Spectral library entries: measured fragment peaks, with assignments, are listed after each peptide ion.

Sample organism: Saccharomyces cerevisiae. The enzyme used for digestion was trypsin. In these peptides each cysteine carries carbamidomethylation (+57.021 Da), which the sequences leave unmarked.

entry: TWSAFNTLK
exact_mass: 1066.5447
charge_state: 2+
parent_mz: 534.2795
moz: [260.139, 136.075, 780.425, 243.134, 120.080, 293.113, 215.139, 129.102, 288.134, 129.065, 187.086, 185.164, 132.080, 622.354, 175.119, 147.112, 693.386, 388.187, 710.361, 130.065, 406.199, 197.128, 102.055, 521.237, 400.228, 763.463, 159.091, 460.252, 259.093, 225.123, 361.245, 276.086, 563.295, 130.086, 475.287, 616.406, 695.345, 110.071, 497.281, 143.117, 694.848, 727.382, 938.459, 998.535, 211.143, 388.292, 249.159, 262.118, 503.229, 187.144, 265.120, 910.535, 260.195, 201.123, 477.244, 470.313, 247.074, 590.325, 855.497, 856.495, 171.112, 599.384, 826.448, 157.097]
h: [100, 98, 94, 73, 55, 50, 47, 45, 38, 36, 27, 23, 22, 21, 19, 19, 18, 17, 17, 17, 17, 16, 16, 16, 15, 14, 13, 13, 13, 13, 13, 12, 11, 11, 11, 11, 10, 10, 10, 10, 10, 10, 10, 9, 8, 8, 8, 8, 8, 8, 8, 8, 8, 7, 7, 7, 7, 7, 7, 7, 7, 6, 6, 6]
label: ["a2", null, "y7", null, "Imm-F", null, null, "y1-H2O", "b2", null, null, null, null, "y5", null, "y1", "y6", null, null, null, null, null, null, null, null, null, "Imm-W", null, null, null, "y3", null, null, "y1-NH3", "y4", null, null, null, null, null, null, null, null, null, null, null, null, null, null, null, null, null, "y2", null, null, null, null, null, null, null, null, null, null, null]
Probability: 0.99

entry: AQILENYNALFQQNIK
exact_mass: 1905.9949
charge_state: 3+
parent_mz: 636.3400
moz: [777.425, 468.245, 490.229, 200.102, 256.129, 419.192, 401.182, 618.324, 391.197, 462.234, 381.212, 169.097, 218.149, 1045.559, 472.218, 890.509, 183.076, 238.118, 313.187, 539.282, 630.358, 970.457, 199.180, 502.297, 508.241, 373.187, 319.160, 818.390, 699.377, 824.475, 518.235, 961.540, 228.134, 485.273, 613.332, 807.475, 579.311, 836.432, 969.462, 278.113, 227.175, 806.472, 243.108, 832.419, 760.398, 1017.498, 374.239, 906.463, 200.139, 665.382, 968.469, 356.198, 614.322, 1075.592, 831.457, 905.466, 322.136, 450.231, 304.127, 204.133, 702.369, 596.295, 737.434, 705.325]
h: [100, 93, 80, 73, 71, 67, 53, 49, 49, 48, 41, 34, 34, 32, 32, 31, 30, 30, 29, 29, 29, 28, 27, 26, 24, 20, 19, 19, 18, 18, 17, 17, 17, 17, 16, 16, 16, 16, 15, 15, 15, 15, 14, 14, 14, 14, 13, 13, 13, 13, 13, 12, 12, 12, 12, 12, 11, 11, 11, 11, 11, 11, 11, 11]
label: ["y6", null, null, "b2", null, null, null, null, null, "int(YNAL)", null, null, null, null, null, "y7", "b2-NH3", null, "b3", null, "y5", null, null, "y4", null, null, null, null, null, null, "int(FQQN)", "y8", null, "y4-NH3", "y5-NH3", null, null, null, null, null, null, null, null, "b7", "y6-NH3", "b9", "y3", null, null, null, null, null, null, "y9", null, null, null, null, null, null, null, null, null, null]
Probability: 0.99

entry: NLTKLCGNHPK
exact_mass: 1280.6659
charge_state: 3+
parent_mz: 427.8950
moz: [457.277, 143.118, 685.386, 212.103, 311.171, 286.140, 171.113, 570.361, 201.123, 246.181, 440.250, 360.224, 283.176, 147.113, 539.282, 129.102, 343.198, 228.134, 229.119, 667.376, 668.359, 411.228, 439.266, 130.086, 325.187, 552.350, 214.155, 426.198, 329.181, 315.167, 184.108, 396.261, 424.257, 511.289, 175.119, 371.229, 189.087, 183.113, 419.243, 235.120, 120.081, 718.402]
h: [100, 87, 46, 24, 22, 20, 19, 17, 10, 8, 6, 5, 4, 4, 4, 3, 3, 3, 3, 2, 2, 2, 2, 2, 2, 2, 2, 2, 1, 1, 1, 1, 1, 1, 1, 1, 1, 1, 1, 1, 1, 1]
label: ["b4", null, null, null, "b3-H2O", null, null, "b5", null, null, "b4-NH3", null, null, "y1", null, "y1-H2O", null, "b2", null, null, null, null, "b4-H2O", "y1-NH3", null, "b5-H2O", null, null, "b3", null, null, null, null, null, null, null, null, null, null, null, null, null]
Probability: 0.90

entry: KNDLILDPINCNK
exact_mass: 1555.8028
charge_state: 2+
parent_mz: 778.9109
moz: [745.364, 847.430, 535.230, 973.479, 645.367, 261.156, 226.118, 812.442, 584.337, 343.159, 136.076, 230.150, 243.147, 408.143, 386.202, 823.045, 860.400, 293.362, 728.332, 178.184, 421.190, 175.119, 562.876, 183.149, 173.615, 170.024, 166.979]
h: [100, 28, 26, 22, 21, 20, 19, 18, 16, 16, 15, 15, 15, 15, 14, 14, 14, 14, 13, 13, 12, 12, 12, 11, 10, 9, 8]
label: ["y6", null, "y4", "y8", null, "y2", "b2-NH3", "b7", "b5", "int(NDL)", null, null, "b2", null, null, null, "y7", null, "y6-NH3", null, "y3", null, null, null, null, null, null]
Probability: 0.99